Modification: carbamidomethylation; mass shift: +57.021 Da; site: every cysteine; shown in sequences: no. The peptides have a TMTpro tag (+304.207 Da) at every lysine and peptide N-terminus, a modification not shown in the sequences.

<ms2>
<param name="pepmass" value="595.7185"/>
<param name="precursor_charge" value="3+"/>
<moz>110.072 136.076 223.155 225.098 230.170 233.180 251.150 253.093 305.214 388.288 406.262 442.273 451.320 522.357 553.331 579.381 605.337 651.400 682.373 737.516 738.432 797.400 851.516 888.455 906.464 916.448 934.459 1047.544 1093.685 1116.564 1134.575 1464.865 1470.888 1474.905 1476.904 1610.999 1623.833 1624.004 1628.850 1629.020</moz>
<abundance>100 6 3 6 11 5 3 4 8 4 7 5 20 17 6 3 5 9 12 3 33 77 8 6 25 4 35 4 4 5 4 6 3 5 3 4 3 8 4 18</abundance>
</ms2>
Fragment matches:
y1 451.320
y2 579.381
b1 737.516
b4 1093.685
cleaved tag 305.214
Sequence: KLENLQK
Reliability: 55%
Competing matches: KVQELQK (confidence 25%); KLENIQK (confidence 5%)
Observed mass: 1784.134 Da

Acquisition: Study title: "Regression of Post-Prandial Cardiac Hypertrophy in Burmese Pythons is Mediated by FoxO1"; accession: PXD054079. Sample from Python bivittatus. Recorded for this sample: material: heart ventricle tissue; mixed: pooled feeding timepoints (TMT multiplex). Proteins were proteolysed with trypsin. Acquired on Q Exactive HF-X. Where isotope peaks gave a fragment's charge, it was converted to its singly charged m/z.